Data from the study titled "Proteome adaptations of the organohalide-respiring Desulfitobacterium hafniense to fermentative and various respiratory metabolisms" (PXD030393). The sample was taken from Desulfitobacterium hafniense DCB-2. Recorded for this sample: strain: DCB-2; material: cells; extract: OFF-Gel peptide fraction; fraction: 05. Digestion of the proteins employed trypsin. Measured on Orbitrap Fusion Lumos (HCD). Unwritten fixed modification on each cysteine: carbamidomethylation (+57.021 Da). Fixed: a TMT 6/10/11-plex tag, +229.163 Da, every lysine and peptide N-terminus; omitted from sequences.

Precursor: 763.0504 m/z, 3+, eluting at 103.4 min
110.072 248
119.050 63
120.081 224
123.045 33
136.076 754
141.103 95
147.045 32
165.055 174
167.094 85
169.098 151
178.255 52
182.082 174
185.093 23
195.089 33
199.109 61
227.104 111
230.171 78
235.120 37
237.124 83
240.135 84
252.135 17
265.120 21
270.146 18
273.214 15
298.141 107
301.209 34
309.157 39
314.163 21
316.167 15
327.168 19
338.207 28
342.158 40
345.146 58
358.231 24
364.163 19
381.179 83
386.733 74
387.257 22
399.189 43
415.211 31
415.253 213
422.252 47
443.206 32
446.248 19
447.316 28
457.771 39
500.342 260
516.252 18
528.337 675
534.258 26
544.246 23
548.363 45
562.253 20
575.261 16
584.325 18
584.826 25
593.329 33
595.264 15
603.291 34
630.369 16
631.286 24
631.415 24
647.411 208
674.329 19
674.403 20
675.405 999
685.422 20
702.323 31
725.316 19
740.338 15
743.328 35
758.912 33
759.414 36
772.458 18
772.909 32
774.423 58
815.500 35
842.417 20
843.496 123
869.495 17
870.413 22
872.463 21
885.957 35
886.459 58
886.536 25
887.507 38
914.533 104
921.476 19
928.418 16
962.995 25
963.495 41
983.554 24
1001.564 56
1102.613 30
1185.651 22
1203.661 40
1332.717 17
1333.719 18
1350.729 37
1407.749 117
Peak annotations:
675.41: b5
136.08: imm. Y
528.34: b4
500.34: a4
110.07: imm. H
120.08: imm. F
415.25: b3
647.41: a5
182.08: y1
169.10: PA internal
843.50: b7
1407.75: b13
227.10: PE internal
298.14: PEA internal
914.53: b8
141.10: PA-CO internal
167.09: GH-CO internal
240.14: PAA internal
237.12: TY-CO internal
230.17: whole tag
199.11: PE-CO internal
345.15: y2
886.46: b16 2+ M+1
1001.56: b9
399.19: PEAT internal
963.50: b18-H2O 2+ M+1
1203.66: b11
342.16: FGH internal
235.12: HP internal
1350.73: b12
815.50: a7
885.96: b16 2+
743.33: y6
301.21: b1
195.09: GH internal
443.21: TFGH internal
772.91: b14 2+
1102.61: b10
886.54: a8
963.00: b18-H2O 2+
358.23: b2
983.55: b9-H2O
387.26: a3
1185.65: b11-H2O
265.12: TY internal
562.25: PEATY internal
327.17: PAAS internal
921.48: b17 2+
725.32: y6-H2O
364.16: HPE internal
772.46: b6
1333.72: b12-H2O M+1
1332.72: b12-H2O
273.21: a1
316.17: FPA internal
Sequence: AGGLFPAASTTFGHPEATYY
Confidence: very strong
Calculated mass: 2286.1160 Da
Mass error: +5.8 ppm
Intensity explained: 80%
Protein match: Formate dehydrogenase (Dhaf_1509, B8FP36)
Location: 357-376
Species: Desulfitobacterium hafniense
Cleavage: one end was not made by the enzyme
Stretches of unproven order: P15-E16